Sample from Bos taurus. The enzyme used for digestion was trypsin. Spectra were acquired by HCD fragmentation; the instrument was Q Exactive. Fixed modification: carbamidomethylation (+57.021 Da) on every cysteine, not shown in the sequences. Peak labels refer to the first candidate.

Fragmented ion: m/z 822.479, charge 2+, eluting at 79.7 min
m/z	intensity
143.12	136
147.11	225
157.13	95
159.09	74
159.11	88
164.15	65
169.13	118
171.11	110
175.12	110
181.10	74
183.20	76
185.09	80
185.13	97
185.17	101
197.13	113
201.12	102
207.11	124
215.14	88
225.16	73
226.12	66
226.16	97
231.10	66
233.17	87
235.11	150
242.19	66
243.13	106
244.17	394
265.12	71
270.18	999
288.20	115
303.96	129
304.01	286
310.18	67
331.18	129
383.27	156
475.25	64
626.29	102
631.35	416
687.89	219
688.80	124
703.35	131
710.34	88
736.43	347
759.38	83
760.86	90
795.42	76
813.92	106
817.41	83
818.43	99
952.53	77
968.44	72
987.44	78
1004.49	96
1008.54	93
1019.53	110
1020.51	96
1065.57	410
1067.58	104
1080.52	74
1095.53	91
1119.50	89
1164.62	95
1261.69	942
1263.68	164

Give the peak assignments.
- y1, 147.11
- y2, 244.17
- y7, 736.43
- y11, 1008.54
- y12, 1065.57
- y14, 1261.69
- y14++, 631.35
- y15++, 687.89
- b2, 171.11
- b3, 270.18
- b4, 383.27
- y2-H2O, 226.16
- a2, 143.12
- a3, 242.19
- int PV-CO, 169.13
- int PV, 197.13
- int QP, 226.12

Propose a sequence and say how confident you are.
GLVLPVGGGSAPGPLQPK [99%]

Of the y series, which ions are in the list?
y1, y2, y7, y11, y12, y14 and y15.

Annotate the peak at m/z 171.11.
m/z 171.11 represents b2, namely the first 2 residues (GL), charge 1+.